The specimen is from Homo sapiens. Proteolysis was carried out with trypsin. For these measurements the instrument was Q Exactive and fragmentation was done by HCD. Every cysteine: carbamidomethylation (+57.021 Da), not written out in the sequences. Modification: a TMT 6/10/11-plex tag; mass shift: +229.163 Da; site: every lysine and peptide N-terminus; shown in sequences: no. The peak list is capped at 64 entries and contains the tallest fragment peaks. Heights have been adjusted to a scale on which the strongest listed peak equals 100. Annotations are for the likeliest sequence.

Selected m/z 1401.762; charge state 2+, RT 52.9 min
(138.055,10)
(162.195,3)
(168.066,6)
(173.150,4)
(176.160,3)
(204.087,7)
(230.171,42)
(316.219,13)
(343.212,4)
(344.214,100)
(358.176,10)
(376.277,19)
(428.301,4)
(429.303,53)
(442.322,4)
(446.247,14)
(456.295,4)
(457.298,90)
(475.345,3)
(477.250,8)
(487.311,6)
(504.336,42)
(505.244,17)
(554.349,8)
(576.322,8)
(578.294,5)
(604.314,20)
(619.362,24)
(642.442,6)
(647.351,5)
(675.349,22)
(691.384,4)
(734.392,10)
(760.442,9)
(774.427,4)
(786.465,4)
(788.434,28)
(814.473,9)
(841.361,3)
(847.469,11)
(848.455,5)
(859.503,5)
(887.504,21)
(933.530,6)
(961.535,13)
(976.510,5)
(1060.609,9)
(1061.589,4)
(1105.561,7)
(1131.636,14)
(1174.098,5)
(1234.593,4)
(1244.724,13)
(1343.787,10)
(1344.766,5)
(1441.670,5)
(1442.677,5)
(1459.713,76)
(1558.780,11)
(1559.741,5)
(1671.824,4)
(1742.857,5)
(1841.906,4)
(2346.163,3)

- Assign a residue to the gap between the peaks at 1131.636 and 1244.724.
  The match is leucine or isoleucine (L/I): gap 113.088, residue mass 113.084.

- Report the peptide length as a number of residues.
  Length: 20 residues.

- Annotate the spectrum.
  344.214	b1+
457.298	b2+
1459.713	y10+
429.303	a2+
504.336	y2+
230.171	intact tag
619.362	y3+
675.349	internal PPYFVA
604.314	internal PPYFV
376.277	y1+
505.244	internal PPYF
1131.636	b8+
1244.724	b9+
961.535	b6+
316.219	a1+
1558.780	y11+
847.469	y5+
1343.787	b10+
358.176	internal PPY
734.392	y4+
1060.609	b7+
814.473	b5+
554.349	b3+
1105.561	y7+
487.311	y2-NH3+
1442.677	y10-NH3+
578.294	internal PYFVA
976.510	y6+
691.384	internal PYFVAL
1234.593	y8+

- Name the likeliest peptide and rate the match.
  NIPPYFVALVPQEEELDDQK
Confidence: 0.90

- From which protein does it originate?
  X-ray repair cross-complementing protein 6 (XRCC6, P12956), residues 405 to 424.

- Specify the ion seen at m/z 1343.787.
  Peak at m/z 1343.787, assigned b10+: the first 10 residues (NIPPYFVALV), charge 1+.

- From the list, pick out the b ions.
  b1, b2, b3, b5, b6, b7, b8, b9 and b10.